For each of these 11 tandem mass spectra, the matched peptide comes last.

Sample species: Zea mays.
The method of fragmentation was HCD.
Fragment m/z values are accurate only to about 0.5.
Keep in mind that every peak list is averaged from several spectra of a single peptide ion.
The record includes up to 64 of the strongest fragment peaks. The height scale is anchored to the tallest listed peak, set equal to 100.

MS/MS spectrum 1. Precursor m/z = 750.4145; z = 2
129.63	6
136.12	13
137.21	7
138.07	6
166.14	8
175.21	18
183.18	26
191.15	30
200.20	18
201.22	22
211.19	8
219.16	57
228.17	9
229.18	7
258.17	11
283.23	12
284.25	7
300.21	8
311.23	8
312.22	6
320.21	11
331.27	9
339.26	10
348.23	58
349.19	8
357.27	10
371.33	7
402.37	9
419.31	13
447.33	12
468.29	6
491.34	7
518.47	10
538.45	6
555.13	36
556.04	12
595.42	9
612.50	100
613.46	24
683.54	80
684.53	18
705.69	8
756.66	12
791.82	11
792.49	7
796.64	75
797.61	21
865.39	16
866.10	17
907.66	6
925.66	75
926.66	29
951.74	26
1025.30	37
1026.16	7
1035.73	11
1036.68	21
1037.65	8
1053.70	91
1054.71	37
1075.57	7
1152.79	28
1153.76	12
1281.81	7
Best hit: FAEVQELAPLAGVR, probability 99%
Calculated monoisotopic mass: 1498.8144 Da
Matched intensity: 69%
Bonds covered: 10 of 13
Ions assigned:
y1: 175.21
a2: 191.15
b2-H2O: 201.22
b2: 219.16
a3: 320.21
y3: 331.27
b3: 348.23
y4: 402.37
a4: 419.31
b4: 447.33
y10-H2O++: 518.47
y6-NH3: 595.42
y6: 612.50
y6 isotope: 613.46
y7: 683.54
y7 isotope: 684.53
y8: 796.64
y8 isotope: 797.61
y9-H2O: 907.66
y9: 925.66
y9 isotope: 926.66
y10-H2O: 1035.73
y10-NH3: 1036.68
y10-NH3 isotope: 1037.65
y10: 1053.70
y10 isotope: 1054.71
y11: 1152.79
y11 isotope: 1153.76
y12: 1281.81

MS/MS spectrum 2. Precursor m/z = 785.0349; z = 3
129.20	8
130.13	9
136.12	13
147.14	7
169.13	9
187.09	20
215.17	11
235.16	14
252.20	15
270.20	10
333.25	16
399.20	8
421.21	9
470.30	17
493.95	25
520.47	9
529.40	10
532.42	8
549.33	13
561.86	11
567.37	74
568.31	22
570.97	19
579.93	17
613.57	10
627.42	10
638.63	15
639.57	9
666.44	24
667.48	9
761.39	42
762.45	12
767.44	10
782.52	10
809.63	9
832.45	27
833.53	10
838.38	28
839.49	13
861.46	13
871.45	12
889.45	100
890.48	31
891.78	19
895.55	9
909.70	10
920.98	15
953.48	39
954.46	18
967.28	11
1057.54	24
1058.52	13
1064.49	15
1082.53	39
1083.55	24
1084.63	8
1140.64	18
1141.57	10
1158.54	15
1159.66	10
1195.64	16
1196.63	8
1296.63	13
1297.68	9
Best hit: DRLSSSDAGPATLEDGDVPHGEK, probability 99%
Calculated monoisotopic mass: 2352.0830 Da
Matched intensity: 74%
Bonds covered: 13 of 22
Ions assigned:
y1-H2O: 129.20
y1-NH3: 130.13
y1: 147.14
y3: 333.25
y11+++: 399.20
y4: 470.30
b10++: 493.95
b11-H2O++: 520.47
b11++: 529.40
y5-H2O: 549.33
y5: 567.37
y5 isotope: 568.31
b12-H2O++: 570.97
b12++: 579.93
b13-H2O++: 627.42
y6: 666.44
y6 isotope: 667.48
b7 or y15++: 761.39
b8: 832.45
b8 isotope: 833.53
y8: 838.38
y8 isotope: 839.49
a9: 861.46
b9-H2O: 871.45
b9: 889.45
b9 isotope: 890.48
y9: 953.48
y9 isotope: 954.46
b11: 1057.54
b11 isotope: 1058.52
y10-H2O: 1064.49
y10: 1082.53
y10 isotope: 1083.55
b12: 1158.54
b12 isotope: 1159.66
y11: 1195.64
y11 isotope: 1196.63
y12: 1296.63
y12 isotope: 1297.68

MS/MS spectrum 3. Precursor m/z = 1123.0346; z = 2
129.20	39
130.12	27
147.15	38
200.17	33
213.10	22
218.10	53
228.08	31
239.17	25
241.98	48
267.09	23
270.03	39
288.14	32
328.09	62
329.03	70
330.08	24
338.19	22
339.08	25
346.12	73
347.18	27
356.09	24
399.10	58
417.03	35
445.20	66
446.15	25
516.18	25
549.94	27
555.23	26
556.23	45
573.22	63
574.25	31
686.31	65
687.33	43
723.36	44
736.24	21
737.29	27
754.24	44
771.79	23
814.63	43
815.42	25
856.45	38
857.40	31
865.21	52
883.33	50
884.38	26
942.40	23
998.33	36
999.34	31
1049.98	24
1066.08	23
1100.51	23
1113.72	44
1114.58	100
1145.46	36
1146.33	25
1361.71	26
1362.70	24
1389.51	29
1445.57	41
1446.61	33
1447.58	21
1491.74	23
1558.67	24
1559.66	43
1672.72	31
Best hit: DATEVTHEDFN(+0.98)EGIIQVQAK, probability 90%
Calculated monoisotopic mass: 2244.0546 Da
Matched intensity: 56%
Bonds covered: 14 of 19
Ions assigned:
y1: 147.15
y2-H2O: 200.17
y2: 218.10
b3-H2O: 270.03
b3: 288.14
y3-H2O: 328.09
y3: 346.12
b4-H2O: 399.10
b4: 417.03
y4: 445.20
y4 isotope: 446.15
b5: 516.18
y5-H2O: 555.23
y5: 573.22
y5 isotope: 574.25
y6: 686.31
b7-H2O: 736.24
y13-H2O++ or b7-NH3: 737.29
b7: 754.24
y8: 856.45
b8-H2O or y15++: 865.21
b8: 883.33
b8 isotope: 884.38
b9: 998.33
b19++: 1049.98
y10: 1100.51
precursor-H2O++: 1113.72
b10: 1145.46
b10 isotope: 1146.33
b12: 1389.51
y13: 1491.74
b14: 1559.66
b15: 1672.72

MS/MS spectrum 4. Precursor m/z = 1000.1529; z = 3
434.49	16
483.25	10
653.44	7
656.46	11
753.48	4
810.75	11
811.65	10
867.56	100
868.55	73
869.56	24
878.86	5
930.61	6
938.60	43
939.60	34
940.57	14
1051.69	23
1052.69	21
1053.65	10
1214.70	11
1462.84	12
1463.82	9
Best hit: APDAAQVEFHVGVDGGSFYLAPNAQPGQR, probability 90%
Calculated monoisotopic mass: 2997.4369 Da
Matched intensity: 49%
Bonds covered: 6 of 28
Ions assigned:
y8++: 434.49
b7: 653.44
y6: 656.46
b17-H2O++: 810.75
y8: 867.56
y9: 938.60
y10: 1051.69
y11: 1214.70

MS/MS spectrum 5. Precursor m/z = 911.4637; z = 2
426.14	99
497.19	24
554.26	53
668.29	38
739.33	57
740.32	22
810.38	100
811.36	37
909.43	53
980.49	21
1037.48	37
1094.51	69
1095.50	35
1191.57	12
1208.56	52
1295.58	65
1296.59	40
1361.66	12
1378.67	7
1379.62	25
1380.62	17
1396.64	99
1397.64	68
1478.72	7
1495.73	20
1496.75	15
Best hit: (+42.01)-AAAAVTSNGGAVAANGPAPGR, probability 99%
Calculated monoisotopic mass: 1820.9129 Da
Matched intensity: 99%
Bonds covered: 13 of 20
Ions assigned:
b5: 426.14
y5: 497.19
y6: 554.26
y7: 668.29
y8: 739.33
y8 isotope: 740.32
y9: 810.38
y9 isotope: 811.36
y10: 909.43
y11: 980.49
y12: 1037.48
y13: 1094.51
y13 isotope: 1095.50
y14-NH3: 1191.57
y14: 1208.56
y15: 1295.58
y15 isotope: 1296.59
y16-H2O: 1378.67
y16-NH3: 1379.62
y16-NH3 isotope: 1380.62
y16: 1396.64
y16 isotope: 1397.64
y17-NH3: 1478.72
y17: 1495.73
y17 isotope: 1496.75

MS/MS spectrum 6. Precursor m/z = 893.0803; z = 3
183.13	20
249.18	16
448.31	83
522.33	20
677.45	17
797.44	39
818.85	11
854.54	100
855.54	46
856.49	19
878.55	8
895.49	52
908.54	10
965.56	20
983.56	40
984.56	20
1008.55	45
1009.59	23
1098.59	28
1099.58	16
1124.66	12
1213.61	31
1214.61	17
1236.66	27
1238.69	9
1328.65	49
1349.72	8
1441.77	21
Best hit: DLPPDFHTAEILDDDEGYLTSASR, probability 90%
Calculated monoisotopic mass: 2676.2191 Da
Matched intensity: 64%
Bonds covered: 7 of 23
Ions assigned:
y7: 797.44
y8: 854.54
y8 isotope: 855.54
a8: 895.49
y9-H2O: 965.56
y9: 983.56
y9 isotope: 984.56
y10: 1098.59
y10 isotope: 1099.58
y11: 1213.61
y11 isotope: 1214.61
b11: 1236.66
y12: 1328.65
b12: 1349.72
y13: 1441.77

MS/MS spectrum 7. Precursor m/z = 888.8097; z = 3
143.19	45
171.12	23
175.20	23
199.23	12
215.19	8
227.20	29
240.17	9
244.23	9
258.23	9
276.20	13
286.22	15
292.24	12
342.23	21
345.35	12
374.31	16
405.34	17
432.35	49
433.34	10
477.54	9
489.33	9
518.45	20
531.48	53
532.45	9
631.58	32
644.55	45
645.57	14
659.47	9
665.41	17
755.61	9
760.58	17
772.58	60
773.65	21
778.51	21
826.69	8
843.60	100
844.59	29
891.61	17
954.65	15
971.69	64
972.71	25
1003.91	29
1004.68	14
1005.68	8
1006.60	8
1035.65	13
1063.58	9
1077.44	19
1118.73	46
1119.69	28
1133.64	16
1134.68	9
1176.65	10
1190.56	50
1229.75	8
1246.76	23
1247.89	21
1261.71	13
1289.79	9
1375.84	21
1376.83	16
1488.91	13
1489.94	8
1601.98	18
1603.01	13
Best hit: AVDPEFPGHILLEQFQAQLVSAVR, probability 99%
Calculated monoisotopic mass: 2663.4071 Da
Matched intensity: 70%
Bonds covered: 17 of 23
Ions assigned:
a2: 143.19
b2: 171.12
y1: 175.20
a3: 258.23
b3: 286.22
y3: 345.35
y4: 432.35
y4 isotope: 433.34
y5: 531.48
y6: 644.55
b6: 659.47
y7-NH3 or y20-H2O+++: 755.61
y7: 772.58
y7 isotope: 773.65
y8: 843.60
y8 isotope: 844.59
y9-NH3: 954.65
y9: 971.69
y9 isotope: 972.71
y18++: 1003.91
a10: 1035.65
b10: 1063.58
y19++: 1077.44
y10: 1118.73
y10 isotope: 1119.69
b11: 1176.65
y21++: 1190.56
y11-NH3: 1229.75
y11: 1246.76
b12: 1289.79
y12: 1375.84
y12 isotope: 1376.83
y13: 1488.91
y13 isotope: 1489.94
y14: 1601.98
y14 isotope: 1603.01

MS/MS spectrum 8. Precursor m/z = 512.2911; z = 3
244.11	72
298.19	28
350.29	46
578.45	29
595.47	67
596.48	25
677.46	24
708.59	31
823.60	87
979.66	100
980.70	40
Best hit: AANEAVGVDIVLHVK, probability 90%
Calculated monoisotopic mass: 1533.8515 Da
Matched intensity: 74%
Bonds covered: 4 of 14
Protein's organism: Zea mays
Ions assigned:
b7-H2O++ or y5++: 298.19
y5-NH3: 578.45
y5: 595.47
y5 isotope: 596.48
y6: 708.59
y7: 823.60
y9: 979.66
y9 isotope: 980.70

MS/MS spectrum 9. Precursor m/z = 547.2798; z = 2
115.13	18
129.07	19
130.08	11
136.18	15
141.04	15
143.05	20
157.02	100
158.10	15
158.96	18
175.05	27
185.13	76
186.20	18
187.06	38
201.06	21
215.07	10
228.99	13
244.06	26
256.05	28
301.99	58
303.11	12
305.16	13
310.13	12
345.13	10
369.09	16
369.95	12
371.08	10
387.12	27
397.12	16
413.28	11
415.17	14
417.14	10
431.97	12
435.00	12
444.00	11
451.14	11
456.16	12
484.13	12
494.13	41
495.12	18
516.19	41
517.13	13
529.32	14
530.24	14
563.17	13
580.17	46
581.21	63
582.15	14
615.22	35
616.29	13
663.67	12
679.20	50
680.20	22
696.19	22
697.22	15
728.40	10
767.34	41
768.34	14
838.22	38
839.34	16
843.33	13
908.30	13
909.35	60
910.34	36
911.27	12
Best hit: ALAAADSPSYK, probability 99%
Calculated monoisotopic mass: 1092.5451 Da
Matched intensity: 43%
Bonds covered: 8 of 10
Ions assigned:
a2: 157.02
b2: 185.13
b3: 256.05
y2: 310.13
y3: 397.12
y4: 494.13
y5-H2O: 563.17
y5: 581.21
y5 isotope: 582.15
y6-NH3 or b8-H2O: 679.20
y6: 696.19
y7: 767.34
y7 isotope: 768.34
y8: 838.22
y8 isotope: 839.34
y9: 909.35
y9 isotope: 910.34

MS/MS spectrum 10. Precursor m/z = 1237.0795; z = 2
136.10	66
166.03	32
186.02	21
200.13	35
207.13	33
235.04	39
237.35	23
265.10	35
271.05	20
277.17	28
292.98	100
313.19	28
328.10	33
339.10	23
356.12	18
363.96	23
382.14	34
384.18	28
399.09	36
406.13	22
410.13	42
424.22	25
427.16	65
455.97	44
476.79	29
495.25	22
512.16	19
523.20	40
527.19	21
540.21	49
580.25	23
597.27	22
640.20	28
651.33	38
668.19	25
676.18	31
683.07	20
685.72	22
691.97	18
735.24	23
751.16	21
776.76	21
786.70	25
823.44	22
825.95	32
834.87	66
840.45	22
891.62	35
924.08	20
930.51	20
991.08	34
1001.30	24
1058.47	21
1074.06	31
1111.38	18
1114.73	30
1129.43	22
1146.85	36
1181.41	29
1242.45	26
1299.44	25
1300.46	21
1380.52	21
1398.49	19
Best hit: AAANVIGATNDEDGVAQAIYEYAF, probability 90%
Calculated monoisotopic mass: 2472.1445 Da
Matched intensity: 36%
Bonds covered: 9 of 23
Ions assigned:
imm(Y): 136.10
y1: 166.03
a3: 186.02
b4: 328.10
y3-H2O: 382.14
b5-NH3: 410.13
b5: 427.16
a6 or y4-NH3: 512.16
b6-NH3: 523.20
b6: 540.21
b7-NH3: 580.25
b7: 597.27
a8: 640.20
b8-NH3: 651.33
b8: 668.19
b9-H2O: 751.16
y9-NH3: 1058.47
b13: 1242.45
b14: 1299.44
b14 isotope: 1300.46
b15-H2O: 1380.52
b15: 1398.49

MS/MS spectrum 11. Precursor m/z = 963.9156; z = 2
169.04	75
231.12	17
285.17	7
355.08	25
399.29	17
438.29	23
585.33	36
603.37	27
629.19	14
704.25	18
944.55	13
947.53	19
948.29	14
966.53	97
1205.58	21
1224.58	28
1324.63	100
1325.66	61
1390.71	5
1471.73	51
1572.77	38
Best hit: ADPATFTEEPEDSEGFGK, probability 90%
Calculated monoisotopic mass: 1925.8167 Da
Matched intensity: 72%
Bonds covered: 5 of 17
Ions assigned:
b2-H2O: 169.04
b4: 355.08
b5-H2O: 438.29
b6-H2O: 585.33
b6: 603.37
b7: 704.25
b9-H2O: 944.55
y9-H2O: 947.53
y11-H2O: 1205.58
y12: 1324.63
y12 isotope: 1325.66
b13: 1390.71
y13: 1471.73
y14: 1572.77